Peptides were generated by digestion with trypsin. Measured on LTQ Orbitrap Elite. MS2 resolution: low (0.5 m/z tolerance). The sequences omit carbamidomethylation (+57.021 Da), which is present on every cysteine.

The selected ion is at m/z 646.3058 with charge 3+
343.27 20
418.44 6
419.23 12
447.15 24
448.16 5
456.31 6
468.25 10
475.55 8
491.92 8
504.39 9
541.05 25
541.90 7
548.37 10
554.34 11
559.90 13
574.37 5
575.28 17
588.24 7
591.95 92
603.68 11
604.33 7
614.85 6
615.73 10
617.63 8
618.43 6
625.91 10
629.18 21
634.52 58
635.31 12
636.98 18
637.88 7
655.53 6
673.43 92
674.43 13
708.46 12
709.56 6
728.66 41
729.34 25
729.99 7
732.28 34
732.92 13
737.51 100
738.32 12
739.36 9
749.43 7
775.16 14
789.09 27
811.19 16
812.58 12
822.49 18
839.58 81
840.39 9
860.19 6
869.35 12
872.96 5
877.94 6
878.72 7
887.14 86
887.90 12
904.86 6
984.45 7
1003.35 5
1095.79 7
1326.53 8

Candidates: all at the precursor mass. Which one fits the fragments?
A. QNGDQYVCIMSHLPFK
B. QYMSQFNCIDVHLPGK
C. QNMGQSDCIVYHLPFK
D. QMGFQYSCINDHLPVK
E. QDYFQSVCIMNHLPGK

Candidate D: QMGFQYSCINDHLPVK. Matched b and y ion counts: 4 for A, 3 for B, 3 for C, 13 for D and 2 for E.

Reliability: 99%
Annotated peaks: y_3+ 343.27 | b_4-NH3+ 447.15 | b_4-NH3+ isotope 448.16 | y_4+ 456.31 | y_8++ 468.25 | y_13+++ 541.05 | y_9++ 548.37 | b_5-H2O+ 574.37 | b_5-NH3+ or y_5-H2O+ 575.28 | y_10++ 591.95 | y_15+++ 603.68 | b_10++ 615.73 | y_11++ 673.43 | y_6+ 708.46 | y_6+ isotope 709.56 | b_12-H2O++ 732.28 | y_12++ 737.51 | b_13-H2O++ 789.09 | y_13++ 811.19 | y_7+ 822.49 | y_14++ 839.58 | b_15-H2O++ 887.14 | y_15++ 904.86 | b_8-H2O+ 984.45 | y_9+ 1095.79 | b_11-H2O+ 1326.53